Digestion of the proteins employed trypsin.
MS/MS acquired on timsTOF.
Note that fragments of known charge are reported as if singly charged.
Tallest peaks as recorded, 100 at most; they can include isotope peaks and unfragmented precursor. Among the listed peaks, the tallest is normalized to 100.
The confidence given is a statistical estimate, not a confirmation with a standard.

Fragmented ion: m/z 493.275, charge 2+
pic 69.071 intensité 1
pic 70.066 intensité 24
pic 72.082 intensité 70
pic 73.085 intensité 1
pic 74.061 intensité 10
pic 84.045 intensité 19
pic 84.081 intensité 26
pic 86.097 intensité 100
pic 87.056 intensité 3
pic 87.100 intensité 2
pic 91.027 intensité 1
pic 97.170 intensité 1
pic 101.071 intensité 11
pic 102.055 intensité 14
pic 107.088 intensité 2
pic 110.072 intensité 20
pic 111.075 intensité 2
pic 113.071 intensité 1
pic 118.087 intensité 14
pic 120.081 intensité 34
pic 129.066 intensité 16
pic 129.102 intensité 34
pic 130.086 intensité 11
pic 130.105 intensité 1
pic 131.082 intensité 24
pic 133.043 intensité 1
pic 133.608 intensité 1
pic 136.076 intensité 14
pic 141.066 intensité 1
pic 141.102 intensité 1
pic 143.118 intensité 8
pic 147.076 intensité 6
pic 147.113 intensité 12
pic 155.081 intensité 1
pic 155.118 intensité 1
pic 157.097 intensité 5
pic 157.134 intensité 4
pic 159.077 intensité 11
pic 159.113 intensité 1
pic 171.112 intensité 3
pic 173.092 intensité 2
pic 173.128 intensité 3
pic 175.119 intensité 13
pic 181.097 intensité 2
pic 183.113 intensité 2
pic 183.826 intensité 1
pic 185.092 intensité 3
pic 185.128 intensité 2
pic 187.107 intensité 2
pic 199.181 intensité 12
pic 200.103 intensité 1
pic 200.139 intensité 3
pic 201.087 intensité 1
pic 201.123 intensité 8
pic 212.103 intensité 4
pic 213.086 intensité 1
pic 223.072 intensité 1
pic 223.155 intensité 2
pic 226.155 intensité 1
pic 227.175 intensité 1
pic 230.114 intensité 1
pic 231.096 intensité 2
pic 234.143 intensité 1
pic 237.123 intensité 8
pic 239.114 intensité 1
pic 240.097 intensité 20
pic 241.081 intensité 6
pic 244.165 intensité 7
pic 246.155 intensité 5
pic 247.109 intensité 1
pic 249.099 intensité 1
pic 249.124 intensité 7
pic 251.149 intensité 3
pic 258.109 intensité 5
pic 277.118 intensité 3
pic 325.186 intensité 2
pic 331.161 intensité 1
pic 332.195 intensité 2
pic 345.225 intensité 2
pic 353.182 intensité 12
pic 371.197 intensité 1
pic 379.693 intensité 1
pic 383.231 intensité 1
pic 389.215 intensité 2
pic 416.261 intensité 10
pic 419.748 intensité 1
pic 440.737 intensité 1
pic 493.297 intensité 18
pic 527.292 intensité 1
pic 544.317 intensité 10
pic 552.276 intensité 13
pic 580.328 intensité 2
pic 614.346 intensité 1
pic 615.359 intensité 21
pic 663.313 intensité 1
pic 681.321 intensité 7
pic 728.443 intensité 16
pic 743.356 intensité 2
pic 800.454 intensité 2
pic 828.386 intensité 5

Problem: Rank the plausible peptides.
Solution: EQLAQAVAR
ID confidence: 99%
Also possible: -

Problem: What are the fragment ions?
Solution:
| m/z | ion |
|---|---|
| 175.119 | y1 |
| 246.155 | y2 |
| 345.225 | y3 |
| 416.261 | y4 |
| 544.317 | y5 |
| 615.359 | y6 |
| 728.443 | y7 |
| 258.109 | b2 |
| 371.197 | b3 |
| 527.292 | y5-NH3 |
| 240.097 | b2-H2O |
| 241.081 | b2-NH3 |
| 353.182 | b3-H2O |
| 552.276 | b5-H2O |
| 102.055 | a1 |
| 230.114 | a2 |
| 143.118 | int. AV-CO |
| 157.134 | int. LA-CO |
| 171.112 | int. AV |
| 185.128 | int. LA |
| 200.103 | int. AQ |
| 72.082 | V immonium |
| 84.045 | E-H2O immonium |
| 86.097 | L/I immonium |
| 101.071 | Q immonium |
| 73.085 | V immonium 13C |
| 87.100 | L/I immonium 13C |

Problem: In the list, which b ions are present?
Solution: b2 and b3.

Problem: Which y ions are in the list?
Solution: y1, y2, y3, y4, y5, y6 and y7.

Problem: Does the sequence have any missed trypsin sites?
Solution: Zero missed sites.

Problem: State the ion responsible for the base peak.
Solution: The peak at m/z 86.097 belongs to L/I immonium, i.e. the immonium ion of leucine or isoleucine.